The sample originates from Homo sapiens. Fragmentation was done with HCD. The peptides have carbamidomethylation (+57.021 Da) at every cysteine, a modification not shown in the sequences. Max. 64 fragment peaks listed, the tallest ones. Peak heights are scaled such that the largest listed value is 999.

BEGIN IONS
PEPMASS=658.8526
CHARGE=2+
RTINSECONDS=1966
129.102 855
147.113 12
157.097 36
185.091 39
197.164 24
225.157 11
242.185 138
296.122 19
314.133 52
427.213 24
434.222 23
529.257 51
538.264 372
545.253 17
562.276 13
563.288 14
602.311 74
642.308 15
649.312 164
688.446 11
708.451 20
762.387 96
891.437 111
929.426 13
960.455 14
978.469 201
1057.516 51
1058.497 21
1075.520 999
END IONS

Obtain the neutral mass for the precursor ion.
Result 1315.691 Da; calc: (m/z − 1.00728) × 2.

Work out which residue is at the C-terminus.
Lysine, symbol K.

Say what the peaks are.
{"y1": 147.113, "y4": 434.222, "y5": 562.276, "y6": 649.312, "y7": 762.387, "y8": 891.437, "y9": 978.469, "y10": 1075.520, "y10^2": 538.264, "y11^2": 602.311, "b2": 242.185, "y1-18": 129.102, "y5-17": 545.253, "y9-18": 960.455, "y10-18": 1057.516, "y10-17": 1058.497, "y10-18^2": 529.257, "b2-17": 225.157, "int. PS-28": 157.097, "int. PS": 185.091, "int. PSE-18": 296.122, "int. PSE": 314.133, "int. PSEI": 427.213, "int. PSEISQ": 642.308}

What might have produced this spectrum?
LKPSEISQGTEK
How sure: secure, 99%

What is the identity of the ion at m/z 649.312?
Peak m/z 649.312 -> y6: the last 6 residues (SQGTEK), charge 1+.

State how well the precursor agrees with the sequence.
From the calculated m/z, 658.8564, an error of -5.8 ppm follows.

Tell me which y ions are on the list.
y1, y4, y5, y6, y7, y8, y9, y10 and y11.

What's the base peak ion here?
The identity of the m/z 1075.520 peak is y10: the last 10 residues (PSEISQGTEK), charge 1+.